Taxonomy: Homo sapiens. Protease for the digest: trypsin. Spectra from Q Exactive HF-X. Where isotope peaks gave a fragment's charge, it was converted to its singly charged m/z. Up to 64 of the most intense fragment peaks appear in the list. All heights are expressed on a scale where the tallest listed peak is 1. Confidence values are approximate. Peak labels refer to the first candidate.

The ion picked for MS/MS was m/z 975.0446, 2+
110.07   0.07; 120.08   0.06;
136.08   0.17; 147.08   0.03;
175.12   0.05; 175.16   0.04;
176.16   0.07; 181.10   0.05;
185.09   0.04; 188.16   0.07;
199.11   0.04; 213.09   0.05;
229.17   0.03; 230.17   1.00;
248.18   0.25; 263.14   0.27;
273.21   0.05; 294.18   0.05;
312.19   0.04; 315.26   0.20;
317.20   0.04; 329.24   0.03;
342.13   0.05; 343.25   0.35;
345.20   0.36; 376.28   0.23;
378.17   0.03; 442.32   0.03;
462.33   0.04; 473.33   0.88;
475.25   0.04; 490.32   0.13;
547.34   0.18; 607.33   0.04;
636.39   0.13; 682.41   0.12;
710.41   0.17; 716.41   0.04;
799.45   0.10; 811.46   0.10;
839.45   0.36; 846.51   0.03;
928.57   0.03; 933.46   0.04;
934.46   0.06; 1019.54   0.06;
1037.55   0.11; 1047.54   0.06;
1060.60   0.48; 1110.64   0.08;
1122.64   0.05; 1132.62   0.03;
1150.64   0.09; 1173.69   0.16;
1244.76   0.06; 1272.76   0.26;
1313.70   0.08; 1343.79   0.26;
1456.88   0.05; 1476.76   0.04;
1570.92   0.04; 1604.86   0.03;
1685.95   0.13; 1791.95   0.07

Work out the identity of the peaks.
376.28 → y1 +K[+229.1629]
473.33 → y2 +P
636.39 → y3 +Y
799.45 → y4 +Y
1110.64 → y7 +PTI
343.25 → b1 +[+229.1629]-L
490.32 → b2 +F
547.34 → b3 +G
710.41 → b4 +Y
839.45 → b5 +E
1037.55 → b7 +PT
1150.64 → b8 +I
1313.70 → b9 +Y
1476.76 → b10 +Y
1019.54 → b7-H2O
1132.62 → b8-H2O
315.26 → a1
462.33 → a2
682.41 → a4
811.46 → a5
1122.64 → a8
181.10 → internal PT-H2O
199.11 → internal PT
294.18 → internal PTI-H2O
312.19 → internal PTI
475.25 → internal PTIY
120.08 → imm F
136.08 → imm Y
230.17 → tag ion

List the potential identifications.
* [+229.1629]-LFGYEPTIYYPK[+229.1629]	99%

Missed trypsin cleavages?
It has none.

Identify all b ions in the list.
b1, b2, b3, b4, b5, b7, b8, b9 and b10.